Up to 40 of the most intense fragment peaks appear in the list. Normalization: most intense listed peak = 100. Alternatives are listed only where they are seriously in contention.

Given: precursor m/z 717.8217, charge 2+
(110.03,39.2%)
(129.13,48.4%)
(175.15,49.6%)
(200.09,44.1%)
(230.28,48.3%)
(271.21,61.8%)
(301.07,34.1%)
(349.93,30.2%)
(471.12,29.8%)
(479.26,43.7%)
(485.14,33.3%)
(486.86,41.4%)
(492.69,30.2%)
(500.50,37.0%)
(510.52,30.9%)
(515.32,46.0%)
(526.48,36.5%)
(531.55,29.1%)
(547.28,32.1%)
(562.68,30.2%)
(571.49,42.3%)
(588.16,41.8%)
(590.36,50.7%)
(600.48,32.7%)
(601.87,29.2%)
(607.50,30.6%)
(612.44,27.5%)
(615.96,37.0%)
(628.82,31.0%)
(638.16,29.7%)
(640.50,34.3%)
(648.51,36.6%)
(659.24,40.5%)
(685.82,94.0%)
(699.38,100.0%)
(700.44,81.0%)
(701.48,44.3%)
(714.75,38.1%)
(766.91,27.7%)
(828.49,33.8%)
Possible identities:
- AQAAHQMATC[Carbamidomethyl]AM[Oxidation]K, probability 55%
- AQAAHQM[Oxidation]ATC[Carbamidomethyl]AMK, probability 40%
The peaks do not settle the modification site.
Peak labels, assuming the first: 828.49 y7, 547.28 y9(2+), 200.09 b2, 271.21 b3, 479.26 b5, 607.50 b6, 129.13 y1-18, 110.03 imm H

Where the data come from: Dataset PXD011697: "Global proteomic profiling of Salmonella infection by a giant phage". The sample was taken from Salmonella phage SPN3US. Experimental condition: material: cells; medium: M9CA medium with glucose. Proteins were subjected to digestion with trypsin. MS instrument: Orbitrap Fusion Lumos. The fragment scans are low resolution (about ±0.5 m/z).